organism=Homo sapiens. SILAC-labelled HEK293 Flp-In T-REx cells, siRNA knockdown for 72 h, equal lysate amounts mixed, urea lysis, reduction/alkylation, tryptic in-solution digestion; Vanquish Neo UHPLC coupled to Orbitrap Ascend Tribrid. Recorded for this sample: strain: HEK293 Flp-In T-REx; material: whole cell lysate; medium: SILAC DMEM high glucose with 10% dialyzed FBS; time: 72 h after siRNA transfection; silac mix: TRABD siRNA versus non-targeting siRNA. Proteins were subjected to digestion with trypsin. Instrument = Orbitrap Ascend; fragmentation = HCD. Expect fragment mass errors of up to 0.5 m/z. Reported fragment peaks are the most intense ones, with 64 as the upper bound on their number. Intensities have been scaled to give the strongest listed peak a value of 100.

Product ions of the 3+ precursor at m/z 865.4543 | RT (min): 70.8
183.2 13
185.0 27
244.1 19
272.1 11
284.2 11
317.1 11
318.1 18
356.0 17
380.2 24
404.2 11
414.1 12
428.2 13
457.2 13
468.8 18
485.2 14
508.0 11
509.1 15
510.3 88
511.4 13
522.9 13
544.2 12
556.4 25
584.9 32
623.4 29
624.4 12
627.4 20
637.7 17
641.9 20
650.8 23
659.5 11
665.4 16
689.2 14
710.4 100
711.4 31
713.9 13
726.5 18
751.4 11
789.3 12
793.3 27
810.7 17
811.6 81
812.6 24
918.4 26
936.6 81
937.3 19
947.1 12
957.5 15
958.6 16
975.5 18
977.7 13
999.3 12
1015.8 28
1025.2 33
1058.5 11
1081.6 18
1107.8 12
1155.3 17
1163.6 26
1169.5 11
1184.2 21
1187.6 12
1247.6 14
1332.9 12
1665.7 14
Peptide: TSIEDQDELSSLLQVPLVAGTVNR(+10) (fairly high)
Modifications: a heavy SILAC label on R24 | Molecular formula: C104[13C]6H186N26[15N]4O41 | Monoisotopic mass: 2593.3474 Da | Mass error: -2.5 ppm | Intensity explained: 23% | Backbone bonds with an ion: 9 of 23 | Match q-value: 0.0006 | From protein: Eukaryotic translation initiation factor 6 (EIF6, P56537) | Position in protein: 165-188 | Organism: Homo sapiens | Order not shown by the fragments: S2-D5, Q6-D7, L9-L13, Q14-V15, P16-L17, G20-R24
Assignments:
284.2: b3-H2O
468.8: y9++
556.4: y5
627.4: y6
650.8: b12-H2O++
726.5: y7
789.3: b7
918.4: b8
936.6: y9
1025.2: y19++
1163.6: y11
1187.6: b11-H2O
1247.6: y23++